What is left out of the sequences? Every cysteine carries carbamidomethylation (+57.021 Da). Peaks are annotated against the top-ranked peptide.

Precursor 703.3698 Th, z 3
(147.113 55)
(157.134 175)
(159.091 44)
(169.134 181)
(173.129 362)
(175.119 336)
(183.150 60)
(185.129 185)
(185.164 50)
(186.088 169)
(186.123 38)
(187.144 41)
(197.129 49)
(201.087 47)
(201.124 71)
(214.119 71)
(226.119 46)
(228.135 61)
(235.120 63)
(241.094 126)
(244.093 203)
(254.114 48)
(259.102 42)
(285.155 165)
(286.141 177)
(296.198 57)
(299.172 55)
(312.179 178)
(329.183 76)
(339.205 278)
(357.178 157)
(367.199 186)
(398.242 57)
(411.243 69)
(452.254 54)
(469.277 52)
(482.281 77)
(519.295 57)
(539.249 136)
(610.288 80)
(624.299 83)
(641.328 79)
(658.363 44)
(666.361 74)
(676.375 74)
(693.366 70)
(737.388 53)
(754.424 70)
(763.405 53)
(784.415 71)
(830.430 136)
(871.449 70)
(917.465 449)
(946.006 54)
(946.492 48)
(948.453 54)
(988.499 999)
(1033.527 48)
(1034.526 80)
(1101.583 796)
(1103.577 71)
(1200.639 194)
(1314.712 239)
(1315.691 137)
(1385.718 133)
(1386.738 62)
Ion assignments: 988.499 y(9); 1101.583 y(10); 917.465 y(8); 175.119 y(1); 339.205 a(4); 1314.712 y(12); 244.093 int. GDA; 1200.639 y(11); 367.199 b(4); 185.129 int. AL; 312.179 y(2); 286.141 int. LGD; 157.134 int. AL-CO; 186.088 int. AN; 285.155 int. ANV; 357.178 int. ALGD; 830.430 y(7); 539.249 b(6); 1385.718 y(13); 610.288 b(7); 482.281 y(4); 666.361 y(20)^3; 1103.577 b(12)-NH3; 214.119 int. NV; 693.366 y(13)^2; 871.449 y(17)^2; 411.243 y(3); 398.242 int. LANV; 299.172 int. LAN; 254.114 b(3); 226.119 a(3); 186.123 int. NV-CO
Possible peptides:
1. [-17.0265]-QAALGDALANVIASQGYAVHR 0.99
Modifications: cyclisation to pyroglutamate on the N-terminus
Monoisotopic mass: 2107.0811 Da
Intensity explained: 71%
Bonds covered: 16 of 20
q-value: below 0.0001
Measured neutral mass: 2107.088 Da
Stretches of unproven order: G5-D6, Q15-Y17

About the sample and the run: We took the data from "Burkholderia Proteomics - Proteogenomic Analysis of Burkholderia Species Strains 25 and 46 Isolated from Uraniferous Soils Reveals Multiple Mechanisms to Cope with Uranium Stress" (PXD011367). The sample derives from Burkholderia sp. H5.7(2011). Conditions of this sample: strain: SRS-46; genome: SAMN08567954; material: cells; treatment: untreated (no uranium); dose: 0 µM uranium; time: 1 day; medium: 4 M medium with 0.04% yeast extract. Protein cleavage by trypsin. Instrument: Q Exactive.